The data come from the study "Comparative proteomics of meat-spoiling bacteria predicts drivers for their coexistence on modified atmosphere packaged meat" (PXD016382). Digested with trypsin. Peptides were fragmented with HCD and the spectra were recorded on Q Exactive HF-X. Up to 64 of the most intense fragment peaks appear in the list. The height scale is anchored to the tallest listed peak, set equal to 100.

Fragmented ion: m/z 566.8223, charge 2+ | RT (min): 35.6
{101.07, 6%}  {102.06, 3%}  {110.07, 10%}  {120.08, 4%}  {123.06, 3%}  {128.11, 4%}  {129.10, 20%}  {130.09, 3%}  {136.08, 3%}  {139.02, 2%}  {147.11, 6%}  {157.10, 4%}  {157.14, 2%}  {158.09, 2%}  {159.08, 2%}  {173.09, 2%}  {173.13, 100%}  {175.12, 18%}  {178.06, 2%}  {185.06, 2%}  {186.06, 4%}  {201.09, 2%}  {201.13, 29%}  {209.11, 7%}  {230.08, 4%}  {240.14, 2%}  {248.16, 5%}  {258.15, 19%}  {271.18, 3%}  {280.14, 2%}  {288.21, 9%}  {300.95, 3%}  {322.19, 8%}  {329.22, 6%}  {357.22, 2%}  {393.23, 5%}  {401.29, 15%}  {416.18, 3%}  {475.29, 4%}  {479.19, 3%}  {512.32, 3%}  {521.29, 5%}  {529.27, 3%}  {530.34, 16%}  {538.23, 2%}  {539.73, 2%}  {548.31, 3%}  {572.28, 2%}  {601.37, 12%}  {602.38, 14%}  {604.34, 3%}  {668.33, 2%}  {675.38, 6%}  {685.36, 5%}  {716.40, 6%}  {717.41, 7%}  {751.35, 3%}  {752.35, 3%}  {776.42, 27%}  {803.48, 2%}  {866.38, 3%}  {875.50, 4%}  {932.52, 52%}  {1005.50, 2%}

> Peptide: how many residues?
11 residues in total.

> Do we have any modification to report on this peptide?
No modifications to list.

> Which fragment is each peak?
147.11 is y1+ +K; 248.16 is y2+ +T; 475.29 is y4+ +NI; 604.34 is y5+ +E; 675.38 is y6+ +A; 776.42 is y7+ +T; 875.50 is y8+ +V; 932.52 is y9+ +G; 201.13 is b2+ +TV; 258.15 is b3+ +G; 357.22 is b4+ +V; 129.10 is y1-H2O+; 130.09 is y1-NH3+; 240.14 is b3-H2O+; 173.13 is a2+; 329.22 is a4+; 157.10 is internal VG; 173.09 is internal TA; 201.09 is internal AE; 416.18 is internal TAEN; 102.06 is imm. E

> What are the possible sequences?
TVGVTAENITK
Estimated confidence: secure, 99%

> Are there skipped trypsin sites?
It has none.

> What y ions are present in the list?
y1, y2, y4, y5, y6, y7, y8 and y9.

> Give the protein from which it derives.
L-arabinose isomerase (araA, A0AB35G1H1, Leuconostoc gelidum), residues 52 to 62.